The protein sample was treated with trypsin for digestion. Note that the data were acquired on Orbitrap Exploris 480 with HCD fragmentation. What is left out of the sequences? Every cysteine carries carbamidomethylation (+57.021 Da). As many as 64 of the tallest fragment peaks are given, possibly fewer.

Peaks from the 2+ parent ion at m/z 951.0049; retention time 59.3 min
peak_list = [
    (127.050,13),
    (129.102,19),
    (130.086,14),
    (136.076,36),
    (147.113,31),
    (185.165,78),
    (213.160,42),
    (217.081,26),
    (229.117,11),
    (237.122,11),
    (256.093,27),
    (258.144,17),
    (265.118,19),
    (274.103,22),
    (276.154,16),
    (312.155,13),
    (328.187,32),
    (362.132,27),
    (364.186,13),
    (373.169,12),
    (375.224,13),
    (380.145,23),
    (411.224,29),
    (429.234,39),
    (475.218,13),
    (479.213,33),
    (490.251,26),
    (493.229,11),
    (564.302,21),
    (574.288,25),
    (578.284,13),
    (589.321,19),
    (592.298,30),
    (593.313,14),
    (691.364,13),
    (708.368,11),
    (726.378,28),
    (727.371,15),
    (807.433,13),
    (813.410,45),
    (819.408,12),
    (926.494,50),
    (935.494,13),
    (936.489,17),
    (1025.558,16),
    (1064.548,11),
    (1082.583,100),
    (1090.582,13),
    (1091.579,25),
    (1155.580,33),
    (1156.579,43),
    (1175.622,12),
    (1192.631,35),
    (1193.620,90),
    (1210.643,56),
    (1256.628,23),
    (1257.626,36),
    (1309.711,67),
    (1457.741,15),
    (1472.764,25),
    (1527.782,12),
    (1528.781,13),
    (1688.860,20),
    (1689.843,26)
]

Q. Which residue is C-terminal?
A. K, that is, lysine.

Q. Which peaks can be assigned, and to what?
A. y1-H2O+ 129.10, y1-NH3+ 130.09, immonium Y 136.08, y1+ 147.11, a2+ 185.17, b2+ 213.16, int DT 217.08, int ID 229.12, int TY-CO 237.12, y2-H2O+ 258.14, int TY 265.12, y2+ 276.15, b3+ 328.19, int DTY-H2O 362.13, int TYV 364.19, y3+ 375.22, int DTY 380.15, b4-H2O+ 411.22, b4+ 429.23, int DTYV 479.21, y4+ 490.25, int IDTY 493.23, a5+ 564.30, b5-H2O+ 574.29, y5+ 589.32, b5+ 592.30, b6+ 691.36, y6-H2O+ 708.37, y6+ 726.38, y7+ 813.41, y8+ 926.49, y9+ 1025.56, y10+ 1082.58, b11+ 1175.62, y11-H2O+ 1192.63, y11-NH3+ 1193.62, y11+ 1210.64, y12+ 1309.71, y13+ 1472.76, y15+ 1688.86

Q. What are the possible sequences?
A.
#1 VIDTYVQGVLSHVDVEK (confident)

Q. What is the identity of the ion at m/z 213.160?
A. The annotation at m/z 213.160 is b2+, which stands for the first 2 residues (VI), charge 1+.

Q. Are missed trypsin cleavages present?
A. No site was missed.

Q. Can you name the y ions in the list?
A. y1, y2, y3, y4, y5, y6, y7, y8, y9, y10, y11, y12, y13 and y15.

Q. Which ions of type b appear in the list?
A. b2, b3, b4, b5, b6 and b11.